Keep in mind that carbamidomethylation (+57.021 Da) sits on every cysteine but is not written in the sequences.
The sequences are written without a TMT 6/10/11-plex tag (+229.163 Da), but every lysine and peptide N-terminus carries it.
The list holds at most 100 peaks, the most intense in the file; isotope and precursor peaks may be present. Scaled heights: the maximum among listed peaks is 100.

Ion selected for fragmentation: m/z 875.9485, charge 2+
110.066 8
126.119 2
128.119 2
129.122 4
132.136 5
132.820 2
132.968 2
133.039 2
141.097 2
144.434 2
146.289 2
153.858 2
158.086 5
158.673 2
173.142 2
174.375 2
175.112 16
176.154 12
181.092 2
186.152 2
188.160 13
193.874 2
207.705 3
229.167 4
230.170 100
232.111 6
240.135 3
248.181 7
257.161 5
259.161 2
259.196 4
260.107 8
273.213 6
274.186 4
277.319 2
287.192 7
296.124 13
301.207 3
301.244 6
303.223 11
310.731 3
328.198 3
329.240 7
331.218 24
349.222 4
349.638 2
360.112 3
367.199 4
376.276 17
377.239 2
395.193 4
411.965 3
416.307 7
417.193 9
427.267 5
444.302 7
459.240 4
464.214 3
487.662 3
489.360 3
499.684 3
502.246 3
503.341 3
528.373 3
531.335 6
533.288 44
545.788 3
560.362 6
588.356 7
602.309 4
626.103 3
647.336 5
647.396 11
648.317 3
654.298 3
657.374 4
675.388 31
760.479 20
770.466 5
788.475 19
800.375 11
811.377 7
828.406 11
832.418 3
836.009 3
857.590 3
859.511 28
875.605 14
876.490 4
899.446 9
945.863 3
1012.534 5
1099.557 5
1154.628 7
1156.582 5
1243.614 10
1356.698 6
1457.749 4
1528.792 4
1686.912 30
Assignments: 230.170 -> whole tag | 533.288 -> y_4 | 675.388 -> b_5 | 859.511 -> b_7 | 331.218 -> b_1 | 760.479 -> a_6 | 788.475 -> b_6 | 828.406 -> y_7-CH4SO | 303.223 -> a_1 | 647.396 -> a_5 | 1243.614 -> y_12-CH4SO | 417.193 -> y_3-NH3 | 899.446 -> y_8-CH4SO | 416.307 -> a_2 | 444.302 -> b_2 | 588.356 -> b_4 | 1154.628 -> b_10-CH4SO | 531.335 -> b_3 | 560.362 -> a_4 | 1356.698 -> y_13-CH4SO | 1156.582 -> y_11-CH4SO | 257.161 -> y_2-NH3 | 1099.557 -> y_10-CH4SO | 770.466 -> b_6-H2O | 274.186 -> y_2 | 657.374 -> b_5-H2O | 648.317 -> y_5 | 503.341 -> a_3 | 126.119 -> reporter ion
First choice: TLSGSIAPM[Oxidation]DVCVR [probable]
Chemical formula: C70[13C]4H128N19[15N]O24S2
Share of listed intensity explained: 53%
Backbone bonds with an ion: 10 of 13
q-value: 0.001
Observed mass: 1749.882 Da

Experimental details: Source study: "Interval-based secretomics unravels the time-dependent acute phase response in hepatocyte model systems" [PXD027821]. The sample under study is from Homo sapiens. Experimental condition: material: secretome (cell culture supernatant). Proteolysis was carried out with trypsin. Run on Q Exactive.